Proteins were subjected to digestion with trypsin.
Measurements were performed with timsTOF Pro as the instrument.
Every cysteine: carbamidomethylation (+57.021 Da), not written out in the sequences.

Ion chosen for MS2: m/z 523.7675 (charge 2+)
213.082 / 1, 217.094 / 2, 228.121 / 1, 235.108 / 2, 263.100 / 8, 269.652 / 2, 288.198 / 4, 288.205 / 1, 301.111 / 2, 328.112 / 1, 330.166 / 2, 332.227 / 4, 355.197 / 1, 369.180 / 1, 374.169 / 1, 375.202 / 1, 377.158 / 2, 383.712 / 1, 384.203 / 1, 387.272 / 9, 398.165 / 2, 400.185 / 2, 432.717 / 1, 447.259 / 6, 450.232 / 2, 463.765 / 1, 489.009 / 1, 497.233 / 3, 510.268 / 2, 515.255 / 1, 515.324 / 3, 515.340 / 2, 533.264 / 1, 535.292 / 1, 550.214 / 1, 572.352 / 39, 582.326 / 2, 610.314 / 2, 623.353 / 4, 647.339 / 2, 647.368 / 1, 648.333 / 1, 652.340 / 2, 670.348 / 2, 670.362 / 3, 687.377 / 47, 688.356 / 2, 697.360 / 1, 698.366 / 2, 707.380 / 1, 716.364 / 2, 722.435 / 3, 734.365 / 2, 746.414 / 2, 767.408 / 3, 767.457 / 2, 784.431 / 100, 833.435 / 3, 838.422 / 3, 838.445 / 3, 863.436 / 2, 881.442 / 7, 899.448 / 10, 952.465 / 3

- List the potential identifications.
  {"FDPDGQVIR": "99%"}

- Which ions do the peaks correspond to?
    235.108 a2
  263.100 b2
  288.205 y2
  328.112 int. DPD
  383.712 y7-H2O++
  384.203 y7-NH3++
  387.272 y3
  398.165 int. PDGQ
  400.185 int. DGQV
  450.232 y8++
  497.233 int. PDGQV
  515.255 p-NH3++
  515.324 y4
  572.352 y5
  670.348 y6-NH3
  687.377 y6
  767.408 y7-NH3
  784.431 y7
  881.442 y8-H2O